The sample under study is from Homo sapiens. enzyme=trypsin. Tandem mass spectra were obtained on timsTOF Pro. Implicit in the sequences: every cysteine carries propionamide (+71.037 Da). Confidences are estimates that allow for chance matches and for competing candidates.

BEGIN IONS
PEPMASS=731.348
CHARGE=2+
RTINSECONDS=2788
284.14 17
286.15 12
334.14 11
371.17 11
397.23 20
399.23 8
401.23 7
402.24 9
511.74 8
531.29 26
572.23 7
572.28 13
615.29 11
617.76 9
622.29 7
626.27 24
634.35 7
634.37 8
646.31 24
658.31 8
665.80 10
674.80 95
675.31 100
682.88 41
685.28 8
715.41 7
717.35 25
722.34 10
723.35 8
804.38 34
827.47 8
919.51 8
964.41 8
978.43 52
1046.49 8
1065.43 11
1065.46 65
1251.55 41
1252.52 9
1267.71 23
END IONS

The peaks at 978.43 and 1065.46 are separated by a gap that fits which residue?
Taking the difference yields 87.03, in agreement with serine (S), residue mass 87.03.

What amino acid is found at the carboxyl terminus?
R, that is, arginine.

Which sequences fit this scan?
1. LPWSCSADEVQR, probability 0.99

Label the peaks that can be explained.
y3 (402.24); y4 (531.29); y5 (646.31); y6 (717.35); y7 (804.38); y8 (978.43); y9 (1065.46); y10 (1251.55); y10 2+ (626.27); y11 2+ (674.80); b3 (397.23); b5 (658.31); y2-NH3 (286.15); y10-NH3 2+ (617.76); y11-H2O 2+ (665.80); prec-H2O 2+ (722.34); internal-PW (284.14); internal-PWS (371.17); y11 2+ isotope (675.31)

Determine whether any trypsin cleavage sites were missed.
The peptide contains none.